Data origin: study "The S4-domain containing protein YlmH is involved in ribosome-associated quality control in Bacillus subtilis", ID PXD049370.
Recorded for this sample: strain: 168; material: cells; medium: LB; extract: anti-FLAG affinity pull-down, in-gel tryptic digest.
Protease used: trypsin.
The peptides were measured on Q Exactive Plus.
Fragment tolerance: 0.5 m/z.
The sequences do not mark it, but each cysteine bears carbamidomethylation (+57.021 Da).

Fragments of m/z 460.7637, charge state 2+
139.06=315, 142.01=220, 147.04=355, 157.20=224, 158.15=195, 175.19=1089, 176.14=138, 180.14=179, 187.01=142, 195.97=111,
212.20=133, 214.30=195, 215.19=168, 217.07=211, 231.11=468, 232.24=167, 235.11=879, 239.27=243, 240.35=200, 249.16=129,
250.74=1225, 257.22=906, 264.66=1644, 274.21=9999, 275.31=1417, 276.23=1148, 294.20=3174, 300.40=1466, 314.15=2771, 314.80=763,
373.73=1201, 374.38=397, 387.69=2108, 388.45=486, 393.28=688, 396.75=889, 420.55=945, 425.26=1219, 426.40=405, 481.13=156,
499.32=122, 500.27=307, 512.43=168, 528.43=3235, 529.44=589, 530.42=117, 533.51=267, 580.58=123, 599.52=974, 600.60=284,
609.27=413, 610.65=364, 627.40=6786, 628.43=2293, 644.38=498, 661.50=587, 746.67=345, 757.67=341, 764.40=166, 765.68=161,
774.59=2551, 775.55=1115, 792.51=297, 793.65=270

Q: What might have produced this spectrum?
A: RHPHVFK (prob. 0.99)

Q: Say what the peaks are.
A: [(147.04, "y1+ +K"), (393.28, "y3+ +VF"), (627.40, "y5+ +PH"), (528.43, "b4+"), (264.66, "b4++"), (774.59, "b6+ +VF"), (294.20, "y2+ or b2+"), (314.15, "y5++ or b5++"), (529.44, "b4+ isotope"), (628.43, "y5+ isotope"), (775.55, "b6+ isotope")]

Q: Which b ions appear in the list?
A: b4 and b6.

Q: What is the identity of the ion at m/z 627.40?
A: What appears at m/z 627.40 is y5+, namely the last 5 residues (PHVFK), charge 1+.

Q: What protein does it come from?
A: Uncharacterized protein YabN (yabN, P37556), residues 323 to 329.